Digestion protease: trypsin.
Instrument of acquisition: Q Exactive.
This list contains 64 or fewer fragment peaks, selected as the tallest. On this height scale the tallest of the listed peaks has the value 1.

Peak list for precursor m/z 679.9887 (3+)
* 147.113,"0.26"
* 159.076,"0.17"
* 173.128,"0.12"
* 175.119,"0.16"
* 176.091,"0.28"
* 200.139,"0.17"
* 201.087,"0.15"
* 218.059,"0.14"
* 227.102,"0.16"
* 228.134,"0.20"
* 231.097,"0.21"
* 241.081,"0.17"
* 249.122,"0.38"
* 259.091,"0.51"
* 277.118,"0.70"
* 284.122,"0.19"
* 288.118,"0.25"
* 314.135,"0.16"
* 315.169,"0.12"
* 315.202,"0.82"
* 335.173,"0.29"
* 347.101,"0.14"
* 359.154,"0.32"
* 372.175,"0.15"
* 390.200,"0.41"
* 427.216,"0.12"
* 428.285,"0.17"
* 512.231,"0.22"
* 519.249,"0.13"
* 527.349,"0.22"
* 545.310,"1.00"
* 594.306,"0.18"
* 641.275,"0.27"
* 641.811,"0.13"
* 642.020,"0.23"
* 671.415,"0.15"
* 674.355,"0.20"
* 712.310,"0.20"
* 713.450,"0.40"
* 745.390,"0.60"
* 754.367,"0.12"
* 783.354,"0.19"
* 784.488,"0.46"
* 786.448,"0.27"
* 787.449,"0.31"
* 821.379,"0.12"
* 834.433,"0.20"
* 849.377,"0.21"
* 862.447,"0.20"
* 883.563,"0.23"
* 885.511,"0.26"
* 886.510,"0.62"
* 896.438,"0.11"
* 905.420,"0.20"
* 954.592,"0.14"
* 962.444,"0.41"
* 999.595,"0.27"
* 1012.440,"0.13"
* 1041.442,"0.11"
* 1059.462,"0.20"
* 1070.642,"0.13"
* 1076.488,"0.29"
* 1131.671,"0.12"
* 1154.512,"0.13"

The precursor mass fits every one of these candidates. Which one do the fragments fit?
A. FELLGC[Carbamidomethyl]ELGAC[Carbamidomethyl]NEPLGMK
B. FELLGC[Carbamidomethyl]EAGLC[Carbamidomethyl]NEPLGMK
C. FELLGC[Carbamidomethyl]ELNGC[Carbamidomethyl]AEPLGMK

C, that is, FELLGC[Carbamidomethyl]ELNGC[Carbamidomethyl]AEPLGMK.

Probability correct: 99%
Peaks accounted for:
y1: 147.113
a2: 249.122
b2: 277.118
y3: 335.173
internal GC[Carbamidomethyl]E: 347.101
b3: 390.200
y5: 545.310
y6: 674.355
y7: 745.390
a7: 821.379
b7: 849.377
y8: 905.420
y9: 962.444
b9-NH3: 1059.462
b9: 1076.488
Likely also present: TGEAIVDAALGALR [z=2] - b2 159.076, y1 175.119, b3 288.118, b4 359.154, y7 671.415, y8 786.448, y9 885.511